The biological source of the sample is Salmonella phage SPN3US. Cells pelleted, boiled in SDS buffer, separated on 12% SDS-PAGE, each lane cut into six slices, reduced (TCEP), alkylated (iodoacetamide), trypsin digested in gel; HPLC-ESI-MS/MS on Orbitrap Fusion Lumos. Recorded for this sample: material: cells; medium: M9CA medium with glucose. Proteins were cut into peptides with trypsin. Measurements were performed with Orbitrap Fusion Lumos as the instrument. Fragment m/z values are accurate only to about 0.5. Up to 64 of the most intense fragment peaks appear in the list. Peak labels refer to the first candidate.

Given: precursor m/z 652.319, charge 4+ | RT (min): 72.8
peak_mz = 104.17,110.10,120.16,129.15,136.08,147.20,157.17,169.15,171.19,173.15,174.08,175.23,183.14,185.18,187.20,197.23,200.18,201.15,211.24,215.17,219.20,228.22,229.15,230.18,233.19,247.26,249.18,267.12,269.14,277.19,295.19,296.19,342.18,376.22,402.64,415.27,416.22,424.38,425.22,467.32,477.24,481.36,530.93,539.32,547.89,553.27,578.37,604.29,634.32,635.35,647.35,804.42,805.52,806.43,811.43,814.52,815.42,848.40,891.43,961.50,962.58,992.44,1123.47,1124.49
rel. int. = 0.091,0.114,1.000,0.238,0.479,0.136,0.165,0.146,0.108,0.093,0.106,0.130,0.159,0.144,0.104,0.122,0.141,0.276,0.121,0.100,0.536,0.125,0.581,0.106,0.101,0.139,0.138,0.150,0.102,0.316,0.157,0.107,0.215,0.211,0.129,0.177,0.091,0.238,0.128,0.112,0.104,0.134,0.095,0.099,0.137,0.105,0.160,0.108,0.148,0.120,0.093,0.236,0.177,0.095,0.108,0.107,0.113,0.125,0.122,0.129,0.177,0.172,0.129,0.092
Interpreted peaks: 104.17 -> Imm-M | 110.10 -> Imm-H | 120.16 -> Imm-F | 129.15 -> y1-H2O+ | 136.08 -> Imm-Y | 147.20 -> y1+ | 219.20 -> a2+ | 229.15 -> b2-H2O+ | 247.26 -> b2+ | 415.27 -> y3+ | 547.89 -> b11++ | 578.37 -> y4+ | 604.29 -> b12++ | 804.42 -> y6+ | 891.43 -> y7+ | 992.44 -> y8+ | 1123.47 -> y9+ | 1124.49 -> y9+ 13C
Candidate: FVGPGHSQGINLYLMTSPEYHMK
Posterior probability: 99%
Alternatives: none in contention
Formula: C118H176N30O33S2; Explained intensity: 43%; Bond coverage: 10 of 22; Measured neutral mass: 2605.247 Da